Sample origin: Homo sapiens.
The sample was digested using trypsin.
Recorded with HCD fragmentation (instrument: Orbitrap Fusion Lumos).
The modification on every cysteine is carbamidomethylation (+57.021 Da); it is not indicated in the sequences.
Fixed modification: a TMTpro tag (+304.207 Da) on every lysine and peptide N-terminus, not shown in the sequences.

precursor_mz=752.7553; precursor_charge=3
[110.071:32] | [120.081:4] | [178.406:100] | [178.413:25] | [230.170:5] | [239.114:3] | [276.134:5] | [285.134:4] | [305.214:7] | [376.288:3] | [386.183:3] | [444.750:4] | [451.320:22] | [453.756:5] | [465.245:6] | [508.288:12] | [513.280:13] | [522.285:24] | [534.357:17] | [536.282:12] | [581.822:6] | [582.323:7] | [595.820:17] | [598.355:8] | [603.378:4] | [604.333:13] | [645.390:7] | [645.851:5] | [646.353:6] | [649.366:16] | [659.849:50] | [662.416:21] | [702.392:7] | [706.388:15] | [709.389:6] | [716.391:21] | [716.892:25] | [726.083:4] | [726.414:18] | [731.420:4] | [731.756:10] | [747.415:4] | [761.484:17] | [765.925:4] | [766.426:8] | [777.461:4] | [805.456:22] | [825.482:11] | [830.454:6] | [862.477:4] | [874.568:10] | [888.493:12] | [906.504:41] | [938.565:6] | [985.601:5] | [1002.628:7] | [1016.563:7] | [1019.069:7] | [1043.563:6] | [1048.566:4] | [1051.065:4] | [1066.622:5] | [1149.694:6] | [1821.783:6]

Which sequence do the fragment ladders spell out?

For the precursor at m/z 752.7553 in charge state 3+, the neutral mass is 2255.244 Da.

Series: y; read from: C-terminus; start: water plus a proton (19.018):
y1 451.320: +432.302 = K(+304.21)
y2 598.355: +147.035 = M(+15.99)
y3 726.414: +128.059 = Q
y4 825.482: +99.068 = V
y5 938.565: +113.083 = L/I
y6 1066.622: +128.057 = Q
The gap from the last y ion to the whole peptide (MH+) is 1189.63, which corresponds to a gap of unknown composition

Series: b; read from: N-terminus; start: a proton (1.007):
b1 465.245: +464.238 = C(+57.02) with the terminal +304.21
b2 536.282: +71.037 = A
b3 649.366: +113.084 = L/I
b4 706.388: +57.022 = G
b5 805.456: +99.068 = V
b6 906.504: +101.048 = T
b7 1043.563: +137.059 = H

Joining the ladders at b 1043.563 and y 1066.622: 147.07 = F

Calculated mass 2255.242 Da; matched peptide CAIGVTHFQLVQM(ox)K. Telling L from I takes more than these masses.

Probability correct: 99%
Interpreted peaks: 110.071 (imm(H)), 120.081 (imm(F)), 239.114 (internal TH), 276.134 (internal FQ), 285.134 (internal HF), 305.214 (whole tag), 386.183 (internal THF), 451.320 (y1), 465.245 (b1), 508.288 (a2), 513.280 (b7-18^2), 522.285 (b7^2), 534.357 (y2-64), 536.282 (b2), 595.820 (b8^2), 598.355 (y2), 649.366 (b3), 659.849 (b9^2), 662.416 (y3-64), 706.388 (b4), 709.389 (y3-17), 716.391 (b10^2), 716.892 (b10^2 isotope), 726.414 (y3), 731.420 (prec-64^3), 761.484 (y4-64), 765.925 (b11^2), 777.461 (a5), 805.456 (b5), 825.482 (y4), 874.568 (y5-64), 888.493 (b6-18), 906.504 (b6), 938.565 (y5), 1002.628 (y6-64), 1043.563 (b7), 1066.622 (y6), 1149.694 (y7-64)